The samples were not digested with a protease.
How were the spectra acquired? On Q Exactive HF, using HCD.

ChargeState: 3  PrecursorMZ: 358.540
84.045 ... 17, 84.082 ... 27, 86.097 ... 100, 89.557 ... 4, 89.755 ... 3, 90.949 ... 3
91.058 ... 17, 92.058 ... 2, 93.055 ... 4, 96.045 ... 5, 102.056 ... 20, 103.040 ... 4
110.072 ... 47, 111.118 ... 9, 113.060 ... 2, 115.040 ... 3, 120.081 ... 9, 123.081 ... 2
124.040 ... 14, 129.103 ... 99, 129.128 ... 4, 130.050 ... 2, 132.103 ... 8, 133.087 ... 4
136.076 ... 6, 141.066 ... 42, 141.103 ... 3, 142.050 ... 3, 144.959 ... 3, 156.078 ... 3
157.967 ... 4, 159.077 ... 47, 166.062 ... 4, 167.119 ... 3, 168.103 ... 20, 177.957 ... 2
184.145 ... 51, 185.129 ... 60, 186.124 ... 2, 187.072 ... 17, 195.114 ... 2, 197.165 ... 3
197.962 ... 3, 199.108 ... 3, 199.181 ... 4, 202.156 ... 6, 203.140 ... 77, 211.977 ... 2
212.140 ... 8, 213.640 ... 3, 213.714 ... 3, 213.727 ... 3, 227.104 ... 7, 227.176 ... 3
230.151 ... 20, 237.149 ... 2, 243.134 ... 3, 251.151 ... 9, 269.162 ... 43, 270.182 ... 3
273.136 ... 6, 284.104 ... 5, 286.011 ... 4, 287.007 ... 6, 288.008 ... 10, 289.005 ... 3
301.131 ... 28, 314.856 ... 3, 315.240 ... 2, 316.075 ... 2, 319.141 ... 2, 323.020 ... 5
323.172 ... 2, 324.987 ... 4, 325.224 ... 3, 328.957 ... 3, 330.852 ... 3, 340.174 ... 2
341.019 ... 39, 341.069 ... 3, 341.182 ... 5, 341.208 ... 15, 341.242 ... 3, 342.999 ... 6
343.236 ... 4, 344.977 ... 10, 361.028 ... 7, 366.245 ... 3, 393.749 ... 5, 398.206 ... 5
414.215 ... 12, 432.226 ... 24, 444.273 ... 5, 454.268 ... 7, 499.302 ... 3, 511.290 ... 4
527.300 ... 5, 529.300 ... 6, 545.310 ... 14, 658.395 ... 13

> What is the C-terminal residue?
Leucine or isoleucine [L/I].

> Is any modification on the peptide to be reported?
Modifications to report: none.

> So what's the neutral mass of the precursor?
Taking the proton mass 1.00728 off the m/z and then multiplying by 3 gives 1072.598 Da.

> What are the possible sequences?
GETKIIYHL (confidence 99%)

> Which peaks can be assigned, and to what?
132.103 = y_1 | 269.162 = y_2 | 432.226 = y_3 | 545.310 = y_4 | 658.395 = y_5 | 393.749 = y_6++ | 444.273 = y_7++ | 187.072 = b_2 | 529.300 = b_5 | 251.151 = y_2-H2O | 414.215 = y_3-H2O | 527.300 = y_4-H2O | 398.206 = b_4-H2O | 511.290 = b_5-H2O | 159.077 = a_2 | 325.224 = int TKI-H2O | 343.236 = int TKI | 84.045 = imm(E-H2O) | 84.082 = imm(K-NH3) | 86.097 = imm(L/I) | 102.056 = imm(E) | 110.072 = imm(H) | 136.076 = imm(Y)